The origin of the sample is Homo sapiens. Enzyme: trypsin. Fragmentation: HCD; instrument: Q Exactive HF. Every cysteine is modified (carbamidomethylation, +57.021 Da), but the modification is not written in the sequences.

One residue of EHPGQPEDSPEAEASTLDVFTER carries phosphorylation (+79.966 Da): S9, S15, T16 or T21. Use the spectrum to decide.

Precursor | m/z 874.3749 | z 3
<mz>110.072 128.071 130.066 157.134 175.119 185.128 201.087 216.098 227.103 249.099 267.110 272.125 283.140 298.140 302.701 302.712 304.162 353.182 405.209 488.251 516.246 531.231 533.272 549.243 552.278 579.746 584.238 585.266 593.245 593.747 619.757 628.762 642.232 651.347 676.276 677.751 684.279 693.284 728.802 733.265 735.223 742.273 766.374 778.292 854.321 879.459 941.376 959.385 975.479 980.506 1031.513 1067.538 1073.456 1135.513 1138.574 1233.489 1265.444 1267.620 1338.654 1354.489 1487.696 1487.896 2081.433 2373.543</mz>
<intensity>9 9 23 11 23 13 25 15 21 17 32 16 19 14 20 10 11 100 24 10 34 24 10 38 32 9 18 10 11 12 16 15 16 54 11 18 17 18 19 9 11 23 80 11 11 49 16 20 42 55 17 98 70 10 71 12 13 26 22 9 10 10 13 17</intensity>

It is on S9, making the peptide EHPGQPEDS[Phospho]PEAEASTLDVFTER. The ions y9 at 1067.538, y10 at 1138.574 and y11 at 1267.620 fit S9 and not S15. Modification at S9 explains y8 at 980.506, y9 at 1067.538 and y10 at 1138.574; modification at T16 does not. Modification at S9 explains y6 at 766.374, y9 at 1067.538 and y10 at 1138.574; modification at T21 does not.

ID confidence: 0.99
Interpreted peaks: 110.07 = H immonium, 175.12 = y1, 201.09 = internal-EA, 227.10 = internal-PE, 249.10 = b2-H2O, 267.11 = b2, 272.13 = internal-AEA, 283.14 = internal-PGQ, 298.14 = internal-PEA, 304.16 = y2, 405.21 = y3, 531.23 = b5-H2O, 549.24 = b5, 552.28 = y4, 593.25 = b11-H3PO4²⁺, 593.75 = b11-H3PO4²⁺ 13C, 628.76 = b12-H3PO4²⁺, 642.23 = b11²⁺, 651.35 = y5, 677.75 = b12²⁺, 693.28 = b13-H3PO4²⁺, 728.80 = b14-H3PO4²⁺, 733.27 = b13-H2O²⁺, 735.22 = internal-PEDS[Phospho]PE, 742.27 = b13²⁺, 766.37 = y6, 879.46 = y7, 959.39 = b9-H3PO4, 980.51 = y8, 1067.54 = y9, 1138.57 = y10, 1265.44 = b11-H2O, 1267.62 = y11, 1338.65 = y12, 1354.49 = b12